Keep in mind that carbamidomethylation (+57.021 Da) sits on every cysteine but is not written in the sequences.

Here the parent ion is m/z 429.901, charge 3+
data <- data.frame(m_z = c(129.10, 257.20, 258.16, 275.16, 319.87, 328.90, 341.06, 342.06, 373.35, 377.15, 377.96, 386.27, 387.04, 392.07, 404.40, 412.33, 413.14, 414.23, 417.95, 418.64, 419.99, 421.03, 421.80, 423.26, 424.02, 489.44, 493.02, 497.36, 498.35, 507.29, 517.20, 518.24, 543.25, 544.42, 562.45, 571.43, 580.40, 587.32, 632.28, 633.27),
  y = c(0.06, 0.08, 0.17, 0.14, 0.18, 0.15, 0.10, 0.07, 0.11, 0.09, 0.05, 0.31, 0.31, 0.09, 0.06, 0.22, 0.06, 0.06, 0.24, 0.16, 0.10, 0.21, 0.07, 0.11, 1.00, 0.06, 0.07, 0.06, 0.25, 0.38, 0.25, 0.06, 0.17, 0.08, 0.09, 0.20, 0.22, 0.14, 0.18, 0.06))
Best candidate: EREKLDIEQK
Probability correct: 0.90
Other possibilities: KEEKDAALQQK (0.05)
Modified residues: none
Calculated mass: 1286.6830 Da
Backbone bonds with an ion: 6 of 9
Neutral mass: 1286.681 Da
Assigned peaks (best match): 129.10 y1-H2O, 257.20 y2-H2O, 275.16 y2, 319.87 b5-H2O^2, 328.90 b5^2, 373.35 y6^2, 377.15 b6-H2O^2, 386.27 b6^2, 387.04 a3 or y9^3, 404.40 y3, 424.02 prec-H2O^3, 498.35 b8-H2O^2, 507.29 b8^2, 517.20 y4, 518.24 y4 13C, 543.25 b4, 544.42 b4 13C, 562.45 b9-H2O^2, 571.43 b9^2, 632.28 y5, 633.27 y5 13C

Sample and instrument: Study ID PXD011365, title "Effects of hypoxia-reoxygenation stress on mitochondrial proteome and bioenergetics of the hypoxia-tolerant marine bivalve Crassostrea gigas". Origin (species): Magallana gigas. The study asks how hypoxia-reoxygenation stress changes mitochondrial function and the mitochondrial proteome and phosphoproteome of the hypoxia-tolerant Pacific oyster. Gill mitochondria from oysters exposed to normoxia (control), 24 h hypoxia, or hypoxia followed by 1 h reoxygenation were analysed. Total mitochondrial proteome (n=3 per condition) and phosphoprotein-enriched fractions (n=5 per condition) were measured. The sample: material: gill mitochondria; extract: phosphoprotein-enriched mitochondrial proteins. Digestion enzyme: trypsin. Low-resolution MS/MS; allow 0.5 m/z on fragment masses.